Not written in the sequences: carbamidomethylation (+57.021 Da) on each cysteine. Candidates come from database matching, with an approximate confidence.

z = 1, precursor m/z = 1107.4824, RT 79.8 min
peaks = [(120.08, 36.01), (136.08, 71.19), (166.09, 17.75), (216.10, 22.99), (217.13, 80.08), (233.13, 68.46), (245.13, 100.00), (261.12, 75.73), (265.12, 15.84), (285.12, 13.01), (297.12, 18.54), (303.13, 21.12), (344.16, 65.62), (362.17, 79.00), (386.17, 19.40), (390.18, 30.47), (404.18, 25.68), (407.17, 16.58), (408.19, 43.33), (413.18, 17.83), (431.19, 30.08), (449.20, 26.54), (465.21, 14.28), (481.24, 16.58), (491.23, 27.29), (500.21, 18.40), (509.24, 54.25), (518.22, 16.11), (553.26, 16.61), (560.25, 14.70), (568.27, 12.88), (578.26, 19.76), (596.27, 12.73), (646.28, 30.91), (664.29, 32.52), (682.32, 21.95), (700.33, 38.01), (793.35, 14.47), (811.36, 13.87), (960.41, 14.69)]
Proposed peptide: FPYTSSQMF - 99%
Chemical formula: C52H70N10O15S
Calculated mass: 1106.4743 Da
Error: +0.8 ppm
Share of listed intensity explained: 79%
Observed mass: 1106.475 Da
Residues whose order the peaks leave open: S6-Q7
Assigned peaks:
- 166.09: y1
- 297.12: y2
- 960.41: y8
- 245.13: b2
- 408.19: b3
- 509.24: b4
- 596.27: b5
- 811.36: b7
- 407.17: y3-H2O
- 491.23: b4-H2O
- 578.26: b5-H2O
- 793.35: b7-H2O
- 217.13: a2
- 481.24: a4
- 568.27: a5
- 216.10: internal SQ
- 233.13: internal PY-CO
- 261.12: internal PY
- 265.12: internal YT
- 285.12: internal SSQ-H2O
- 303.13: internal SSQ
- 344.16: internal PYT-H2O
- 362.17: internal PYT
- 404.18: internal TSSQ
- 449.20: internal PYTS
- 664.29: internal PYTSSQ
- 120.08: imm(F)
- 136.08: imm(Y)

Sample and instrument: The study looks for mycobacterial peptides presented by HLA molecules on THP-1 macrophages infected with BCG, to find new tuberculosis vaccine antigens. HLA class I (W6/32) peptides were eluted from infected cells under several conditions (live or heat-killed BCG, with or without IFN-gamma plus anti-IL10, harvested at 1 or 7 days). Each sample was split into two HPLC fraction pools. Experimental condition: organism: Homo sapiens infected with Mycobacterium bovis BCG; strain: THP-1; material: macrophage-like cells (PMA-differentiated); treatment: infection with BCG-GFP; extract: HLA class I-bound peptides (W6/32 immunoprecipitation); fraction: pooled odd HPLC fractions. Digestion: none; peptides measured without protease treatment. Instrument | Orbitrap Fusion Lumos.